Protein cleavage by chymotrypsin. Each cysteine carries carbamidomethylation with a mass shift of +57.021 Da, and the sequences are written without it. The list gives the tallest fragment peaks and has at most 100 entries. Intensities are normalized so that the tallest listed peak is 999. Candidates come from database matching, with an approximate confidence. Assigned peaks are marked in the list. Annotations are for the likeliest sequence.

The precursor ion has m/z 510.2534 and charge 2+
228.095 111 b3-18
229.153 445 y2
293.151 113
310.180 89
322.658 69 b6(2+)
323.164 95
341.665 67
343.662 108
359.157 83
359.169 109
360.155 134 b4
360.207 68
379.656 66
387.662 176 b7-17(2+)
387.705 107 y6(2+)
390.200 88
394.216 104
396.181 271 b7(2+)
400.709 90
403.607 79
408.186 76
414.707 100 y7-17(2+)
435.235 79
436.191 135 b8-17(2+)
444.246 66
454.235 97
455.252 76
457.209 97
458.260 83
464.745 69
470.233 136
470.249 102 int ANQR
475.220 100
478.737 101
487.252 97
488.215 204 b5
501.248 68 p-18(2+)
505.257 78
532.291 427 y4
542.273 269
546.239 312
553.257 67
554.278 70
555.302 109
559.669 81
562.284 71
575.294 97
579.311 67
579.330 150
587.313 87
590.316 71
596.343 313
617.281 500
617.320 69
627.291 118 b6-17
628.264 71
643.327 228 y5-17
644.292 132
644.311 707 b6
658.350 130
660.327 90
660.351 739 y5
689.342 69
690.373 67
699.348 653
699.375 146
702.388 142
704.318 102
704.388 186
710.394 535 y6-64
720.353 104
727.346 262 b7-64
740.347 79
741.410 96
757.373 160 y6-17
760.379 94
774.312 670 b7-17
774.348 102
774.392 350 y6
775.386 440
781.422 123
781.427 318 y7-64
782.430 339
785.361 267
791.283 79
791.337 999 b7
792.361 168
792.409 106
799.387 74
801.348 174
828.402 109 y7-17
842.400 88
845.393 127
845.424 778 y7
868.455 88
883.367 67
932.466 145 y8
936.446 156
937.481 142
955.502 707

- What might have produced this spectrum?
  - SSANQRM[Oxidation]PL [almost certain, 99%]

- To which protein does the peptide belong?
  Shaggy-related protein kinase eta (ASK7, Q39011), residues 130 to 138; number of other genes with the same peptide: 3.

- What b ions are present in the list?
  b4, b5, b6 and b7.

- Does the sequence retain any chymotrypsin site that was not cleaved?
  The peptide contains none.